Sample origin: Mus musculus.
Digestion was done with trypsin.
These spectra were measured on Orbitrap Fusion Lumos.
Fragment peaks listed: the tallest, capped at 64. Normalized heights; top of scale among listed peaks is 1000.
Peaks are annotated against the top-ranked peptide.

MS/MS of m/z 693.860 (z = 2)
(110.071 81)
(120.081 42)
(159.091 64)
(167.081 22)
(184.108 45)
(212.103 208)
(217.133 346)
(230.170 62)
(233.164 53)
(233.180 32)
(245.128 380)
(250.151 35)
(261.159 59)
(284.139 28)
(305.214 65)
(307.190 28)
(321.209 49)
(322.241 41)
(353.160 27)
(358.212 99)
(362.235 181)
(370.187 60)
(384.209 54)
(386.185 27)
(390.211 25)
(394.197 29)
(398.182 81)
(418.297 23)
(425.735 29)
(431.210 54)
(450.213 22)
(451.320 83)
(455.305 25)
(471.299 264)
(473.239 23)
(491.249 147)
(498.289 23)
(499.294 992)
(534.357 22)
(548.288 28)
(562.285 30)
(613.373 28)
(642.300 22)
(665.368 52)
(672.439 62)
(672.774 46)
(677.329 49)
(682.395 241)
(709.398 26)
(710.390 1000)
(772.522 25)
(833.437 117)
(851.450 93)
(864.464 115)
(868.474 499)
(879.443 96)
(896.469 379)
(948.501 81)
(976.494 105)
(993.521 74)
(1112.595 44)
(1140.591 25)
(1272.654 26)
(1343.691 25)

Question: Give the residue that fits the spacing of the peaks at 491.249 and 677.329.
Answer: Between the peaks lies a gap of 186.080, matching tryptophan (W), for which the residue mass is 186.079.

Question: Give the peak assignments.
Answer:
394.197  y3+
491.249  y4+
677.329  y5+
362.235  b1+
499.294  b2+
710.390  b4+
896.469  b5+
993.521  b6+
1140.591  b7+
473.239  y4-H2O+
879.443  b5-NH3+
976.494  b6-NH3+
562.285  b7-NH3++
471.299  a2+
682.395  a4+
868.474  a5+
1112.595  a7+
184.108  int PN-CO
212.103  int PN
217.133  int PF-CO
233.164  int FL-CO
245.128  int PF
261.159  int FL
284.139  int WP
358.212  int PFL
398.182  int PNW
431.210  int WPF
642.300  int PNWPF
110.071  immonium H
120.081  immonium F
159.091  immonium W
305.214  cleaved tag

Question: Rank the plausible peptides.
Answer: [TMTpro]-GHPNWPFLD (prob. 99%)

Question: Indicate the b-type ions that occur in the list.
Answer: b1, b2, b4, b5, b6 and b7.